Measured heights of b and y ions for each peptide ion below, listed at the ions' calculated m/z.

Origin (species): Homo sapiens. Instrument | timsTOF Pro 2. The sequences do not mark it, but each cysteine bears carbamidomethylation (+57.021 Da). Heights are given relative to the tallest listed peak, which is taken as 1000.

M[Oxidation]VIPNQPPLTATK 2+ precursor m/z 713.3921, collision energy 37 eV
247.111,671 = b2
319.198,393 = y3
360.195,906 = b3
571.291,734 = b5
630.382,287 = y6
699.349,317 = b6
727.435,616 = y7
855.493,432 = y8
969.536,308 = y9
1066.589,1000 = y10
1179.673,287 = y11

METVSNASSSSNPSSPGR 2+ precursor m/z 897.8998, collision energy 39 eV
329.193,648 = y3
416.225,996 = y4
461.206,424 = b4
600.310,369 = y6
733.319,445 = b7
801.385,754 = y8
820.351,195 = b8
975.449,356 = y10
1062.481,1000 = y11
1133.518,491 = y12
1247.561,462 = y13
1334.593,288 = y14
1466.606,483 = b15

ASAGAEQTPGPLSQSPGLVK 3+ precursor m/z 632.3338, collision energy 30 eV
287.135,429 = b4
358.172,532 = b5
487.215,411 = b6
513.303,501 = y10(2+)
513.340,758 = y5
590.340,1000 = y12(2+)
600.372,278 = y6
615.273,329 = b7
640.864,408 = y13(2+)
716.321,350 = b8
728.430,435 = y7
815.462,402 = y8
868.963,456 = y18(2+)
870.395,644 = b10
928.546,293 = y9
1025.599,230 = y10
1082.620,257 = y11
1179.673,251 = y12

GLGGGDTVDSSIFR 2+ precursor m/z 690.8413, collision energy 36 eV
322.187,812 = y2
435.271,674 = y3
457.204,404 = b6
522.303,472 = y4
558.252,550 = b7
609.336,853 = y5
657.320,523 = b8
724.362,560 = y6
772.347,550 = b9
823.431,1000 = y7
859.379,307 = b10
924.479,693 = y8
1039.505,211 = y9
1096.527,665 = y10
1153.548,225 = y11
1210.570,404 = y12

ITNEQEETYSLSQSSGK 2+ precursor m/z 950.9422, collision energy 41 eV
329.182,910 = b3
378.198,865 = y4
458.225,814 = b4
506.257,942 = y5
586.283,795 = b5
593.289,410 = y6
706.373,1000 = y7
715.326,872 = b6
793.405,577 = y8
844.368,545 = b7
945.416,570 = b8
956.468,487 = y9
1057.516,705 = y10
1108.479,282 = b9
1186.559,814 = y11
1195.511,385 = b10
1315.601,731 = y12
1572.702,506 = y14

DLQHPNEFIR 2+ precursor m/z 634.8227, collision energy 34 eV
229.118,231 = b2
357.177,133 = b3
435.271,276 = y3
494.236,535 = b4
564.314,172 = y4
678.357,135 = y5
705.331,149 = b6
775.410,1000 = y6
834.374,167 = b7
912.469,240 = y7
1040.527,141 = y8
1094.526,201 = b9

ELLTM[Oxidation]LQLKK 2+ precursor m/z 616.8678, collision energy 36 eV
243.134,904 = b2
275.208,667 = y2
356.218,530 = b3
457.266,1000 = b4
776.470,685 = y6
877.518,954 = y7
990.602,489 = y8

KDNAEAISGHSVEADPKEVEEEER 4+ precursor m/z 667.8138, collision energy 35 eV
304.162,409 = y2
429.209,364 = b4
433.204,230 = y3
512.246,342 = b10(2+)
524.251,420 = y8(2+)
555.762,545 = b11(2+)
558.252,348 = b5
562.247,184 = y4
572.778,1000 = y9(2+)
605.297,380 = b12(2+)
629.289,275 = b6
630.291,417 = y10(2+)
669.818,671 = b13(2+)
691.289,610 = y5
705.336,438 = b14(2+)
730.331,358 = y12(2+)
742.373,329 = b7
762.850,422 = b15(2+)
779.865,398 = y13(2+)
790.358,283 = y6
823.381,358 = y14(2+)
829.405,340 = b8
886.427,575 = b9
891.911,353 = y15(2+)
919.400,625 = y7
920.421,273 = y16(2+)
939.945,307 = b18(2+)
963.937,323 = y17(2+)
1047.495,134 = y8
1110.517,243 = b11
1144.548,294 = y9

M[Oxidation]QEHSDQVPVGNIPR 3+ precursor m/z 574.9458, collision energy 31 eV
272.172,31 = y2
376.724,187 = y7(2+)
405.144,101 = b3
436.664,227 = b7(2+)
486.198,196 = b8(2+)
499.299,241 = y4
542.203,140 = b4
556.320,275 = y5
629.235,131 = b5
655.389,177 = y6
744.262,118 = b6
752.441,1000 = y7
851.510,136 = y8
872.320,207 = b7
971.389,93 = b8
979.568,96 = y9

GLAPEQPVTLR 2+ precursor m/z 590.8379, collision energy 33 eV
242.150,197 = b3
288.203,182 = y2
339.203,199 = b4
389.251,163 = y3
488.319,240 = y4
585.372,1000 = y5
596.304,145 = b6
713.430,377 = y6
792.425,115 = b8
842.473,474 = y7
939.526,316 = y8
1010.563,130 = y9

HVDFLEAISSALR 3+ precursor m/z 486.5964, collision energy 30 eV
446.272,807 = y4
499.230,1000 = b4
533.304,688 = y5
612.314,858 = b5
646.388,426 = y6
717.425,159 = y7
741.357,710 = b6
846.468,722 = y8